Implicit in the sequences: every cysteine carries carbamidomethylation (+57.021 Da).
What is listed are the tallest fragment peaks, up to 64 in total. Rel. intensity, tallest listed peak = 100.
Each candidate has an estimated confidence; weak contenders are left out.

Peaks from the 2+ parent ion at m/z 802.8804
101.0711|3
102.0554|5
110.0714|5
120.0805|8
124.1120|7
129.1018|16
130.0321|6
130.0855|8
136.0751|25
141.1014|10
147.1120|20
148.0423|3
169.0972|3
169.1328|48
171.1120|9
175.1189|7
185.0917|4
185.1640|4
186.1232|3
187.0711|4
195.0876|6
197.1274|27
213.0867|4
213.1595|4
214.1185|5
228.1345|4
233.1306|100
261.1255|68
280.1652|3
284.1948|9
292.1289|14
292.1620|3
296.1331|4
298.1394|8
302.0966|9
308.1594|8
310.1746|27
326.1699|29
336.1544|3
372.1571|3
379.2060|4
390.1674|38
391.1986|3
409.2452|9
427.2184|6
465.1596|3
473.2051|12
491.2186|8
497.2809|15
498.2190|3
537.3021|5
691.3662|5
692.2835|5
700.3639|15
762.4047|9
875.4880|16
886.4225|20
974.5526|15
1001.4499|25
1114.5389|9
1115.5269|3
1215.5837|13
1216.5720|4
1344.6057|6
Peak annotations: 147.11 -> y1 +K; 310.17 -> y2 +Y; 409.25 -> y3 +V; 537.30 -> y4 +Q; 700.36 -> y5 +Y; 886.42 -> y7 +GE; 1001.45 -> y8 +D; 1114.54 -> y9 +L; 1215.58 -> y10 +T; 261.13 -> b2 +M[+15.9949]L; 390.17 -> b3 +E; 491.22 -> b4 +T; 129.10 -> y1-H2O; 130.09 -> y1-NH3; 292.16 -> y2-H2O; 197.13 -> b2-CH4SO; 326.17 -> b3-CH4SO; 372.16 -> b3-H2O; 427.22 -> b4-CH4SO; 473.21 -> b4-H2O; 233.13 -> a2; 187.07 -> int GE; 228.13 -> int QV; 292.13 -> int YQ; 302.10 -> int DGE; 391.20 -> int YQV; 465.16 -> int DGEY; 101.07 -> imm(Q); 102.06 -> imm(E); 136.08 -> imm(Y)
Interpretation: M[+15.9949]LETLDGEYQVYK [99%]
Modified residues: oxidation on M1
Explained intensity: 68%
Backbone bonds with an ion: 10 of 12
Order not fixed by the main ion series: M1-L2, G7-E8

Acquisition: Digestion: trypsin. Measured on Q Exactive. Processing: isotope clusters collapsed and converted to charge 1; other peaks left as measured.